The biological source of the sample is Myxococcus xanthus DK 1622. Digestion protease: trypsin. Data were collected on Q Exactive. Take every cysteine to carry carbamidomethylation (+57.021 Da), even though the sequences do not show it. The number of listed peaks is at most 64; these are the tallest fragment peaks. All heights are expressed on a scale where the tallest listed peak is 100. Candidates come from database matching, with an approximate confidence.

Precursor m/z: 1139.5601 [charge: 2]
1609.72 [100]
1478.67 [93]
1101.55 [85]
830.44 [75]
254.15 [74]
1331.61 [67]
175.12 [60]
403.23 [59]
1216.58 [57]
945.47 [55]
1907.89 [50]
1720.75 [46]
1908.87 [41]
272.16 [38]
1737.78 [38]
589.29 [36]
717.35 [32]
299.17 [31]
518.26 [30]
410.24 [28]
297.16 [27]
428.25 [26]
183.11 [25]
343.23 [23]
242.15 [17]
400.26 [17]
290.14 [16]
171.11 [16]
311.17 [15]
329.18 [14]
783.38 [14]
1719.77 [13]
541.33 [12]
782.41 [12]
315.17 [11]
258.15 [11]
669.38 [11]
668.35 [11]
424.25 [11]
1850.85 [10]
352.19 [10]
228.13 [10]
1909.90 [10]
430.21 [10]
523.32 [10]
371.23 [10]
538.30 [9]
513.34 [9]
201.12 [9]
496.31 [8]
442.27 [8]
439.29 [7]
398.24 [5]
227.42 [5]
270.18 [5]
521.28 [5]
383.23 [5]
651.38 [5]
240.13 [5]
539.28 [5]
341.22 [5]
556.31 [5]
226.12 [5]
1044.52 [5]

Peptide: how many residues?
21 amino acid residues.

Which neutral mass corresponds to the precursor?
With 1.00728 as the proton mass, (m/z − 1.00728) × 2 = 2277.106 Da.

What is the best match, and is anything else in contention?
LSAVGLQMFDDGVDLQADLDR
Confidence: 99%

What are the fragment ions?
171.11 -> internal AV, 175.12 -> y1, 183.11 -> b2-H2O, 201.12 -> b2, 228.13 -> internal AVG, 240.13 -> internal SAV-H2O, 242.15 -> internal LQ, 254.15 -> b3-H2O, 258.15 -> internal SAV, 270.18 -> internal VGL, 272.16 -> b3, 290.14 -> y2, 299.17 -> internal GLQ, 315.17 -> internal SAVG, 341.22 -> internal AVGL, 343.23 -> a4, 371.23 -> b4, 398.24 -> internal VGLQ, 400.26 -> a5, 403.23 -> y3, 410.24 -> b5-H2O, 428.25 -> b5, 430.21 -> internal GLQM, 513.34 -> a6, 518.26 -> y4, 523.32 -> b6-H2O, 541.33 -> b6, 589.29 -> y5, 651.38 -> b7-H2O, 717.35 -> y6, 830.44 -> y7, 945.47 -> y8, 1044.52 -> y9, 1101.55 -> y10, 1216.58 -> y11, 1331.61 -> y12, 1478.67 -> y13, 1609.72 -> y14, 1719.77 -> y15-H2O, 1720.75 -> y15-NH3, 1737.78 -> y15, 1850.85 -> y16, 1907.89 -> y17

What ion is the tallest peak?
What appears at m/z 1609.72 is y14, namely the last 14 residues (MFDDGVDLQADLDR), charge 1+.

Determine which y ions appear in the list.
y1, y2, y3, y4, y5, y6, y7, y8, y9, y10, y11, y12, y13, y14, y15, y16 and y17.